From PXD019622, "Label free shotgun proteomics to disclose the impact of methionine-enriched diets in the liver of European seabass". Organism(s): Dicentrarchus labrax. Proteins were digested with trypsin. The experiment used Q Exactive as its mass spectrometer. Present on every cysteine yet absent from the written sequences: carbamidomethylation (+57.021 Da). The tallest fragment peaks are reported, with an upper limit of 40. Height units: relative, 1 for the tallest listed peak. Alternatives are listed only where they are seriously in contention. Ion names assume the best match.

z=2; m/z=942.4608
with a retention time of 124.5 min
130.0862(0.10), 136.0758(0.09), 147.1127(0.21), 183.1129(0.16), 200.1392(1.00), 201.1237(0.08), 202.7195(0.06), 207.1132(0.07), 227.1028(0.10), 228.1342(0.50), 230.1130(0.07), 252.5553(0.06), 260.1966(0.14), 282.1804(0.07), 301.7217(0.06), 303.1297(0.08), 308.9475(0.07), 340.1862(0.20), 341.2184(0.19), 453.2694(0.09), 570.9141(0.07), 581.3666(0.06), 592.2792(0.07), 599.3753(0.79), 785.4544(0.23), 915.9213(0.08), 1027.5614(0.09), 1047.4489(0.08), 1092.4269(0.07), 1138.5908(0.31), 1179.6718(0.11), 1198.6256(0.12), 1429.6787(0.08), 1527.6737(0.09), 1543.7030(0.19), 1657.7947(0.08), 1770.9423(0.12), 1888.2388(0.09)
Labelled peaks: 200.1392 a2 | 599.3753 y5 | 228.1342 b2 | 785.4544 y6 | 147.1127 y1 | 340.1862 int(PEL) | 1543.7030 y13 | 341.2184 b3 | 260.1966 y2 | 1198.6256 y10 | 227.1028 int(PE) | 130.0862 y1-NH3 | 453.2694 int(PELL) | 1027.5614 y8 | 581.3666 y5-H2O
Assignment: NLIDDDGNNQWPELLK
ID confidence: firm, 99%
PTMs: none
Formula: C82H126N22O29
Precursor error: +0.5 ppm
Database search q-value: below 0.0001
From protein: Importin-5 (kpnb3, A0A8C4IUE8)
Residues: 115-130
Protein's organism: Dicentrarchus labrax
Precursor neutral mass: 1882.907 Da